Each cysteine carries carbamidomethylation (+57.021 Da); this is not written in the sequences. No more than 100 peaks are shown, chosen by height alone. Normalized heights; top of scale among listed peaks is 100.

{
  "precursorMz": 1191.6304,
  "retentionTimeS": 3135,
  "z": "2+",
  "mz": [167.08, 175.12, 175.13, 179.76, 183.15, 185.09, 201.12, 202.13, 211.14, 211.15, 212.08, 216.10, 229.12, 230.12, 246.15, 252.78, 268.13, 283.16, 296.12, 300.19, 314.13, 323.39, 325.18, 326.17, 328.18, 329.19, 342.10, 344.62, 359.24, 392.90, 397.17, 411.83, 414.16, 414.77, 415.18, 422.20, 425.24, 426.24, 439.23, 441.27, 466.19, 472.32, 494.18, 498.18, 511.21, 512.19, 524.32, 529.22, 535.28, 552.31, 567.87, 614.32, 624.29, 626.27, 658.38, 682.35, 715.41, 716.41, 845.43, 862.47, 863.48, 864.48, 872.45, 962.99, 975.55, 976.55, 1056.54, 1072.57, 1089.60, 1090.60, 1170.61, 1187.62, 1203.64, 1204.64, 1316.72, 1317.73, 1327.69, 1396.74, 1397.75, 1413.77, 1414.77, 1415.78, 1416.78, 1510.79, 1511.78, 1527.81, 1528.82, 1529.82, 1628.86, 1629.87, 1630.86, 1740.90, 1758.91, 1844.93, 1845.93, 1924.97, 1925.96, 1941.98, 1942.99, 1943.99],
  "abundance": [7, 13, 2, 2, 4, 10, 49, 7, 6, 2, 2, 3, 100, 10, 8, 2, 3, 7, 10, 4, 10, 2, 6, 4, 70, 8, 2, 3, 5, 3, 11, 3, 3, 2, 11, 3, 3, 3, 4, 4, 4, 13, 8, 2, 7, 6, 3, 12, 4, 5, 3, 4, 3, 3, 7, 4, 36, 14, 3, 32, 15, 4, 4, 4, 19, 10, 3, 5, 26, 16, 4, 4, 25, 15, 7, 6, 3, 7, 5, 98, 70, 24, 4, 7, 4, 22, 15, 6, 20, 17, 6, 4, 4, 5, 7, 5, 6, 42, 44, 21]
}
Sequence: DLVLPSETNPLNNLFGGELLAR - 0.99
PTMs: none
Formula: C106H172N28O34
Calculated mass: 2381.2591 Da
Error: -5.4 ppm
Share of listed intensity explained: 88%
Backbone bonds with an ion: 18 of 21
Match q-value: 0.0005
Species: Flavobacterium johnsoniae
Neutral mass: 2381.246 Da
Peak labels: int PS-H2O (167.08) | y1+ (175.12) | int LP-CO (183.15) | int PS (185.09) | a2+ (201.12) | a2+ 13C (202.13) | int LP (211.14) | int TN (216.10) | b2+ (229.12) | b2+ 13C (230.12) | y2+ (246.15) | int PSE-H2O (296.12) | a3+ (300.19) | int PSE (314.13) | int NPL (325.18) | b3+ (328.18) | b3+ 13C (329.19) | y3+ (359.24) | int PSET (415.18) | int NPLN (439.23) | b4+ (441.27) | y4+ (472.32) | int PSETN (529.22) | int PLNNL (552.31) | int PSETNP (626.27) | y6+ (658.38) | y7+ (715.41) | y7+ 13C (716.41) | y8+ (862.47) | y8+ 13C (863.48) | y8+ 13C2 (864.48) | y18-NH3++ (962.99) | y9+ (975.55) | y9+ 13C (976.55) | y10-NH3+ (1072.57) | y10+ (1089.60) | y10+ 13C (1090.60) | y11+ (1203.64) | y11+ 13C (1204.64) | y12+ (1316.72) | y12+ 13C (1317.73) | y13-NH3+ (1396.74) | y13-NH3+ 13C (1397.75) | y13+ (1413.77) | y13+ 13C (1414.77) | y13+ 13C2 (1415.78) | y13+ 13C3 (1416.78) | y14-NH3+ (1510.79) | y14-NH3+ 13C (1511.78) | y14+ (1527.81) | y14+ 13C (1528.82) | y14+ 13C2 (1529.82) | y15+ (1628.86) | y15+ 13C (1629.87) | y15+ 13C2 (1630.86) | y17+ (1844.93) | y17+ 13C (1845.93) | y18-NH3+ (1924.97) | y18-NH3+ 13C (1925.96) | y18+ (1941.98) | y18+ 13C (1942.99) | y18+ 13C2 (1943.99)

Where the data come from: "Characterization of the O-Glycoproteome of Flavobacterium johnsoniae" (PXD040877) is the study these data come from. Origin (species): Flavobacterium johnsoniae UW101. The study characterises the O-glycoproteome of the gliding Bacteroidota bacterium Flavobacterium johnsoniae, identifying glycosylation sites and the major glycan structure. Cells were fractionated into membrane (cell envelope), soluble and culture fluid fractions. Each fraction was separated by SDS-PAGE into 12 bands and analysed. Sample conditions: strain: UW101; material: soluble fraction; extract: SDS-PAGE gel bands, trypsin digest. Proteins were subjected to digestion with trypsin. Instrument used: Orbitrap Fusion Lumos.